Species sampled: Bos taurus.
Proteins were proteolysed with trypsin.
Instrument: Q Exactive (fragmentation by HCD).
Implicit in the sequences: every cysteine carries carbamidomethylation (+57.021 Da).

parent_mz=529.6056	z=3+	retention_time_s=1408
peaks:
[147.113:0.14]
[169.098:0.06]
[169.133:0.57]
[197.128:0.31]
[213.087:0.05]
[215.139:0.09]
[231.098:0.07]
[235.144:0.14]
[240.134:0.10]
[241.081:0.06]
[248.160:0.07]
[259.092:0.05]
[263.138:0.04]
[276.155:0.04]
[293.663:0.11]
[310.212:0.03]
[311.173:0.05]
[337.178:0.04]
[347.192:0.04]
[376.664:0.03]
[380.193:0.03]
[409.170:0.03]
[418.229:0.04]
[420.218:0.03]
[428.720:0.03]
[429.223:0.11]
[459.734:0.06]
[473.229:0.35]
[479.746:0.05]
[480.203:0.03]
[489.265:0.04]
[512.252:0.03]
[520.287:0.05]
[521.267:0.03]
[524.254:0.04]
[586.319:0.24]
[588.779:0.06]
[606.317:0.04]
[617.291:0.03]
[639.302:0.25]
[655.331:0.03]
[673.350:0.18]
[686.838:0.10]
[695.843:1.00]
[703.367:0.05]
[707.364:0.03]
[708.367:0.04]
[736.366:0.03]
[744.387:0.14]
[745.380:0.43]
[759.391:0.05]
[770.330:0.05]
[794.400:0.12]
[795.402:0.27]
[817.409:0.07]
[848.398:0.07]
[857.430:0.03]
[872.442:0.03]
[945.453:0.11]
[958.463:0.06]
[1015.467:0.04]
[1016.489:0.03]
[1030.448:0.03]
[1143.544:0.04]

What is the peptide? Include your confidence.
PVLTEEERQEQTK [high, 99%]

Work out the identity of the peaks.
147.113 → y1
169.133 → a2
197.128 → b2
213.087 → internal TE-H2O
215.139 → internal LT
231.098 → internal TE
241.081 → internal EE-H2O
248.160 → y2
259.092 → internal EE
310.212 → b3
459.734 → y7++
524.254 → y8++
588.779 → y9++
639.302 → y10++
686.838 → y11-H2O++
695.843 → y11++
736.366 → y12-H2O++
745.380 → y12++

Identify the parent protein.
UBX domain-containing protein 1 (UBXN1, Q32KW2), residues 84 to 96.

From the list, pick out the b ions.
b2 and b3.